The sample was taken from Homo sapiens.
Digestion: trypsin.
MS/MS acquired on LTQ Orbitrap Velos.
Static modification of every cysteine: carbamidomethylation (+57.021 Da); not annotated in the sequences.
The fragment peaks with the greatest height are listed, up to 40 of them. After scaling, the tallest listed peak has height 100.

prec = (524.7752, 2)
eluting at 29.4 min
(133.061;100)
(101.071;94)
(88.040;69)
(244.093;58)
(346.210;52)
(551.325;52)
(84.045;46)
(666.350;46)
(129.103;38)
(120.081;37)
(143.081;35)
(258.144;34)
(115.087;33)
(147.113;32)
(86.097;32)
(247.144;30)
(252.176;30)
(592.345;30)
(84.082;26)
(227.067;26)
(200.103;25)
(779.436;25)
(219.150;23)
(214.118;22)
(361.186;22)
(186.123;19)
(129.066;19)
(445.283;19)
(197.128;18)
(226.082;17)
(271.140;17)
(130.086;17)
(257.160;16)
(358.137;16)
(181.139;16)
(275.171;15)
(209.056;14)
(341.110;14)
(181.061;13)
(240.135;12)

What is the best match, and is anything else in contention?
1. DQNVFVAQK | 99%

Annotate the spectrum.
84.045 is imm. Q-NH3, 84.082 is imm. K-NH3, 88.040 is a1, 101.071 is imm. Q, 120.081 is imm. F, 129.103 is y1-H2O, 130.086 is y1-NH3, 147.113 is y1, 226.082 is b2-H2O, 227.067 is b2-NH3, 244.093 is b2, 257.160 is y2-H2O, 258.144 is y2-NH3, 275.171 is y2, 341.110 is b3-NH3, 346.210 is y3, 358.137 is b3, 361.186 is int(NVF), 592.345 is y5